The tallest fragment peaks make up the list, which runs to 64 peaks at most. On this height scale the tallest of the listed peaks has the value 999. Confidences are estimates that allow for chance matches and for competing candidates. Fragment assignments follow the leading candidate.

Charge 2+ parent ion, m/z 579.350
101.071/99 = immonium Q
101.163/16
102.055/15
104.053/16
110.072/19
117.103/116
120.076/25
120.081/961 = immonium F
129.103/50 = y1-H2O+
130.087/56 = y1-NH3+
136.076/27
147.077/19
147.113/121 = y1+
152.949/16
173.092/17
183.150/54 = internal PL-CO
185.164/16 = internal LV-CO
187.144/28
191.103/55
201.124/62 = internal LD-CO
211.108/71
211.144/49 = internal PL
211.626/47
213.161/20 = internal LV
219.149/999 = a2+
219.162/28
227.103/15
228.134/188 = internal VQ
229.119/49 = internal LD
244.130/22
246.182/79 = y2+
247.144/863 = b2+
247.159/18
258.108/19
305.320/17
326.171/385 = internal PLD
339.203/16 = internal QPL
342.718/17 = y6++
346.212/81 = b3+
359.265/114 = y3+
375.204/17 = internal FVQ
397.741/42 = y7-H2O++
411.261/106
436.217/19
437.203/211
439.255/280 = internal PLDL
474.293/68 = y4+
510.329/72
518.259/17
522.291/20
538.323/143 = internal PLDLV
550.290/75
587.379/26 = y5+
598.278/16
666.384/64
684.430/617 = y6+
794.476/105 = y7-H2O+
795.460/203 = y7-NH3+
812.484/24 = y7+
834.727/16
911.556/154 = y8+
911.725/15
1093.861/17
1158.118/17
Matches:
#1 VFVQPLDLVK	99%
Monoisotopic mass: 1156.6856 Da | Matched intensity: 82% | Backbone bonds with an ion: 8 of 9 | Measured neutral mass: 1156.685 Da | Residues the ladder does not order: V1-F2

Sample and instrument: Origin (species): Homo sapiens. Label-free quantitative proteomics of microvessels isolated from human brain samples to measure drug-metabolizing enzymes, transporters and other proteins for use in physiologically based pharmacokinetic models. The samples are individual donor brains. Recorded for this sample: material: brain microvessels; extract: tryptic peptides (FASP). Proteins were subjected to digestion with trypsin. Tandem mass spectra were obtained on Q Exactive HF by means of HCD fragmentation.